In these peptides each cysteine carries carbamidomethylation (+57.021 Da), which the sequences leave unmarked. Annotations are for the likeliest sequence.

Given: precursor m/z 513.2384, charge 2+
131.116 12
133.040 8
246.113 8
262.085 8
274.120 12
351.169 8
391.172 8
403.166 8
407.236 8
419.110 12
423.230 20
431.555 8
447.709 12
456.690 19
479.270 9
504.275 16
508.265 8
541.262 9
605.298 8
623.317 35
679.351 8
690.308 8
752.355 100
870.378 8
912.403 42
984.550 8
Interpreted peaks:
423.230,y3+ +FTR
623.317,y5+ +EA
752.355,y6+ +E
912.403,y7+ +C
456.690,y7++
274.120,b2+ +IC
403.166,b3+ +E
605.298,y5-H2O+
Assignment: ICEEAFTR
Chance of being right: 98%
Modified residues: only the fixed ones
Calculated mass: 1024.4648 Da
Intensity explained: 60%
Bonds covered: 4 of 7
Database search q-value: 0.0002
From protein: 2-oxoglutarate dehydrogenase complex component E1 (Ogdh, Q60597)
Taxon: Mus musculus
Residues the ladder does not order: E4-A5, F6-R8

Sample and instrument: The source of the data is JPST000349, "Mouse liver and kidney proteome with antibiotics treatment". The material is from Mus musculus. Sample details: material: kidney. Protein cleavage by trypsin. What were the spectra measured on? TripleTOF 5600.